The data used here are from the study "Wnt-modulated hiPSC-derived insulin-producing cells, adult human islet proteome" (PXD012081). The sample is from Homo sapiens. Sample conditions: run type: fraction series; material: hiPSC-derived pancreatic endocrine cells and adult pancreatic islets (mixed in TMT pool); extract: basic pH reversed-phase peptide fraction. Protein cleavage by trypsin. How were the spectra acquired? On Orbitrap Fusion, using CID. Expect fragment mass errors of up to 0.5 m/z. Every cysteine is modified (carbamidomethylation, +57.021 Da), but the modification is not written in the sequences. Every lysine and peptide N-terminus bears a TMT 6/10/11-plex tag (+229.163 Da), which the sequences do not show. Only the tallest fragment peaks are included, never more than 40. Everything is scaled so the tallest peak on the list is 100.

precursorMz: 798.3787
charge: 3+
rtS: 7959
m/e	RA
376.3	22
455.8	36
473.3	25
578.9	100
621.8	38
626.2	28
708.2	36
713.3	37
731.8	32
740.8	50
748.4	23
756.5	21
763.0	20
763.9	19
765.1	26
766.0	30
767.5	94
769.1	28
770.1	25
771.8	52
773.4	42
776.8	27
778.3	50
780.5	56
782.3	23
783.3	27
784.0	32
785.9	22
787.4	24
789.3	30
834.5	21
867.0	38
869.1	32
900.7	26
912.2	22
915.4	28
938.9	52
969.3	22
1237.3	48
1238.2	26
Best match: GPQ[+0.9840]LFHMDPSGTFVQCDAR
ID confidence: 0.25
Peak annotations: 455.8: b6++, 578.9: b8++, 626.2: b4, 748.4: y6, 773.4: b5, 1237.3: y11, 1238.2: y11 isotope